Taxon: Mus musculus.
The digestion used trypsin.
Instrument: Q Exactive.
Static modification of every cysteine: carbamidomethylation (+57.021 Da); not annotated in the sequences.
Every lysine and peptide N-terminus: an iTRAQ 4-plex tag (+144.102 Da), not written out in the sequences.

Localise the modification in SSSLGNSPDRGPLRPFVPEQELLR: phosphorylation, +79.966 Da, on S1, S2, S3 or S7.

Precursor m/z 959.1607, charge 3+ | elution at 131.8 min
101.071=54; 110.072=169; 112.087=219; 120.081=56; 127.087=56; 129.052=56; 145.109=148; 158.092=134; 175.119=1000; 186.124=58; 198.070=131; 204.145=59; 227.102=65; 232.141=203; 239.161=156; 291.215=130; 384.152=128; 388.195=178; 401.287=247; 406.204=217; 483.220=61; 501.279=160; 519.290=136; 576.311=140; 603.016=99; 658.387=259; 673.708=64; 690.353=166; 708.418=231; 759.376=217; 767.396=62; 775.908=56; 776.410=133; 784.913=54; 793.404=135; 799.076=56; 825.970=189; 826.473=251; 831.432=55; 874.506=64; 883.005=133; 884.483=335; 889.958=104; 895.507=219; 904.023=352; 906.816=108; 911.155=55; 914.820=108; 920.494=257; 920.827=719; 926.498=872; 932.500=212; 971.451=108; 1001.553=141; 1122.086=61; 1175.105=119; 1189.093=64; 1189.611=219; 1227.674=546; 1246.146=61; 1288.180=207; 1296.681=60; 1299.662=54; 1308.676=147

It sits on S7: SSSLGNS(ph)PDRGPLRPFVPEQELLR. Looking at b3+ at 406.204, b5+ at 576.311 and b6+ at 690.353, the match is with S7, not with S3. Modification at S7 explains b3+ at 406.204, b5+ at 576.311 and b6+ at 690.353; modification at S2 does not. The signal assigned to b1+ at 232.141, b3+ at 406.204 and b6+ at 690.353 is compatible with S7 and not with S1.

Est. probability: 99%
Identified fragments: 175.12 = y1+ | 401.29 = y3+ | 658.39 = y5+ | 884.48 = y7+ | 1227.67 = y10+ | 825.97 = y14++ | 904.02 = y15++ | 232.14 = b1+ | 406.20 = b3+ | 519.29 = b4+ | 576.31 = b5+ | 690.35 = b6+ | 158.09 = y1-NH3+ | 895.51 = y15-NH3++ | 1001.55 = y17-NH3++ | 388.20 = b3-H2O+ | 501.28 = b4-H2O+ | 759.38 = b7-H3PO4+ | 971.45 = b9-H3PO4+ | 775.91 = b14-H3PO4++ | 204.15 = a1+ | 926.50 = prec-H3PO4+++ | 227.10 = int(PE) | 101.07 = imm(Q) | 112.09 = imm(R-NH3) | 120.08 = imm(F) | 145.11 = intact tag | 826.47 = y14++ isotope